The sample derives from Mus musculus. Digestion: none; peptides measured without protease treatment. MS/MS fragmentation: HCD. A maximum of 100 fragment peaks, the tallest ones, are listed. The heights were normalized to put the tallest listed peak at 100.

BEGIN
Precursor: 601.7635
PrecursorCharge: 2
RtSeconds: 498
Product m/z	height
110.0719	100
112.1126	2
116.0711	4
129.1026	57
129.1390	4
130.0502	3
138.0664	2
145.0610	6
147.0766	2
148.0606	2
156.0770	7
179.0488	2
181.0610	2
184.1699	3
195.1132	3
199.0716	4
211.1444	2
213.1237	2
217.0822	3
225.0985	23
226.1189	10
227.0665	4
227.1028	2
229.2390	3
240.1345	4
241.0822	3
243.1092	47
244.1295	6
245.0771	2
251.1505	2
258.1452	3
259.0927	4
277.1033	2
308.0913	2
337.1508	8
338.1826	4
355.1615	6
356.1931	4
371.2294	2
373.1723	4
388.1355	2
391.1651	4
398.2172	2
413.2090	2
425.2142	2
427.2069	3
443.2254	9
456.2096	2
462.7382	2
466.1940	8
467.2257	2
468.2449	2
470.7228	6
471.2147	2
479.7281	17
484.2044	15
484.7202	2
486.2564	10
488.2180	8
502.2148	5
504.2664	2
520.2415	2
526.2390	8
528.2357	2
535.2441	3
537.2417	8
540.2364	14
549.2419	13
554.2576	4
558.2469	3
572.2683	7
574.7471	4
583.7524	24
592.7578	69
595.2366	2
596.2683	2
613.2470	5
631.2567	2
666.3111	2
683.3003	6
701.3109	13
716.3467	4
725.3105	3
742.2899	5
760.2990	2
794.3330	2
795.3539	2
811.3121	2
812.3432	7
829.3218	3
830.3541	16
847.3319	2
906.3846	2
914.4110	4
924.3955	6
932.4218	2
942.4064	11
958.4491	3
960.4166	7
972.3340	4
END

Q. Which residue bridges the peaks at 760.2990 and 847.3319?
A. Gap 87.0329: serine (S), residue mass 87.0320.

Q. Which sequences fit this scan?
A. EDKEEESLHS
Confidence in the match: 99%

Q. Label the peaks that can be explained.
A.
  110.0719 imm. H
  217.0822 a2
  225.0985 y2-H2O
  227.0665 b2-H2O
  240.1345 KE-H2O internal
  241.0822 EE-H2O internal
  243.1092 y2
  244.1295 DK internal
  245.0771 b2
  251.1505 LH internal
  258.1452 KE internal
  259.0927 EE internal
  338.1826 y3-H2O
  355.1615 b3-H2O
  356.1931 y3
  373.1723 b3
  388.1355 EEE internal
  425.2142 y4-H2O
  443.2254 y4
  467.2257 ESLH internal
  470.7228 y8-H2O++
  471.2147 y8-NH3++
  479.7281 y8++
  484.2044 b4-H2O
  502.2148 b4
  528.2357 y9-H2O++
  537.2417 y9++
  540.2364 b9-H2O++
  549.2419 b9++
  554.2576 y5-H2O
  572.2683 y5
  592.7578 prec-H2O++
  613.2470 b5-H2O
  631.2567 b5
  683.3003 y6-H2O
  701.3109 y6
  742.2899 b6-H2O
  760.2990 b6
  812.3432 y7-H2O
  829.3218 b7-H2O
  830.3541 y7
  847.3319 b7
  932.4218 a8
  942.4064 b8-H2O
  958.4491 y8
  960.4166 b8

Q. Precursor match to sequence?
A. The theoretical value, m/z 601.7622, yields a relative error of +2.1 ppm.